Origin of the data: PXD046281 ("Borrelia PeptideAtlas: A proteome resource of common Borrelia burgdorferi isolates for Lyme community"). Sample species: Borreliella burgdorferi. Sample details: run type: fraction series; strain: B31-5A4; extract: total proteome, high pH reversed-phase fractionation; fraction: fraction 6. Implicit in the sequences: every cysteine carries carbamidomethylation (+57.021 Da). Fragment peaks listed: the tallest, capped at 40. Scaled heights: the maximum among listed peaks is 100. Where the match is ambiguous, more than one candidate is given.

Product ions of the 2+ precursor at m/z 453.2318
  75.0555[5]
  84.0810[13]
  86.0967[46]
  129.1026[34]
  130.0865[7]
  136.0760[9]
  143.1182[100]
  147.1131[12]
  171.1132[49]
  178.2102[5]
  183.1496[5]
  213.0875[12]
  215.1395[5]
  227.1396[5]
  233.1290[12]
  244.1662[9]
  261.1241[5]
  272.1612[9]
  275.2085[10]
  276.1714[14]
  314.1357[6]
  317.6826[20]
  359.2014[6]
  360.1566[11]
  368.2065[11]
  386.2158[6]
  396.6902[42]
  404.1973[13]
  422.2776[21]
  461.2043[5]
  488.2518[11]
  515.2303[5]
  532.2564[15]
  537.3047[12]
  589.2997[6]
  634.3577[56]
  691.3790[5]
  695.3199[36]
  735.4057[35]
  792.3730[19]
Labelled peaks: 143.12 = a2, 171.11 = b2, 86.10 = imm L/I, 396.69 = y7^2, 129.10 = y1-H2O, 792.37 = y7, 84.08 = imm K-NH3, 147.11 = y1, 244.17 = a3, 272.16 = b3, 130.09 = y1-NH3
Candidate: LGTEN[Deamidated]KN[Deamidated]K
Reliability: 99%
Mods: deamidation on N5 and deamidation on N7; Chemical formula: C37H64N10O16; Calculated monoisotopic mass: 904.4502 Da; Precursor mass error: -1.2 ppm; Neutral mass: 904.449 Da; Residues whose order the peaks leave open: E4-N7